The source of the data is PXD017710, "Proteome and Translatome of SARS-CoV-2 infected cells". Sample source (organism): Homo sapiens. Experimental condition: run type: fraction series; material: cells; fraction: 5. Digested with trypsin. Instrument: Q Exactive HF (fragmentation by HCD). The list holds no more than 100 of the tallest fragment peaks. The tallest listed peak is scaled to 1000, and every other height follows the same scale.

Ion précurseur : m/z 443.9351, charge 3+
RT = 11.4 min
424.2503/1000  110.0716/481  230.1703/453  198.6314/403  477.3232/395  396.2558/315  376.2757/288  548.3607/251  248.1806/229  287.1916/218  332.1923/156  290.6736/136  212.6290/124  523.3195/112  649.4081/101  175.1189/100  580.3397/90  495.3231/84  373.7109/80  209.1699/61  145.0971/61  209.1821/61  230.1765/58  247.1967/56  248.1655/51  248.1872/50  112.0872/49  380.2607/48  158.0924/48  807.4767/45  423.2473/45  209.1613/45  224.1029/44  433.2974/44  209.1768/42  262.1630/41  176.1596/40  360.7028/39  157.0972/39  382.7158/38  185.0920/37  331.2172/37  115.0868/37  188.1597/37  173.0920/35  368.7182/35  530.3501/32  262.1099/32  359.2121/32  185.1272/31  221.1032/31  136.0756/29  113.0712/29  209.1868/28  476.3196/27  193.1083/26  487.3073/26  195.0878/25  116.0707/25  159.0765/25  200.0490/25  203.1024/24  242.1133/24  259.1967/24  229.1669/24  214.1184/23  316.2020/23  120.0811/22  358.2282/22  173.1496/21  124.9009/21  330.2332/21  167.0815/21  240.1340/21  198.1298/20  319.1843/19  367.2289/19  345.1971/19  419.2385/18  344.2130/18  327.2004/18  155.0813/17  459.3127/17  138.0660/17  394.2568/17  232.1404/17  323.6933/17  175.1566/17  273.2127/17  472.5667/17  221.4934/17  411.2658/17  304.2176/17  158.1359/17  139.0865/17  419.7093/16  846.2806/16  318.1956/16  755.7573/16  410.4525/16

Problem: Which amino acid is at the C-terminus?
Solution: K = lysine.

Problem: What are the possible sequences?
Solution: (tmt)-GHVGTTATK(tmt) (secure, 99%)

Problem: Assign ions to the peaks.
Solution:
- 110.0716: imm H
- 145.0971: internal TA-CO
- 155.0813: internal TA-H2O
- 157.0972: internal VG
- 159.0765: internal GT
- 173.0920: internal TA
- 185.0920: internal TT-H2O
- 203.1024: internal TT
- 212.6290: b2++
- 230.1703: intact tag
- 259.1967: a1
- 262.1630: b3++
- 287.1916: b1
- 290.6736: b4++
- 316.2020: y4-H2O++
- 332.1923: b5-H2O++
- 376.2757: y1
- 382.7158: b6-H2O++
- 396.2558: a2
- 424.2503: b2
- 459.3127: y2-H2O
- 477.3232: y2
- 495.3231: a3
- 523.3195: b3
- 530.3501: y3-H2O
- 548.3607: y3
- 580.3397: b4
- 649.4081: y4
- 807.4767: y6

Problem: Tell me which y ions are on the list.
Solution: y1, y2, y3, y4 and y6.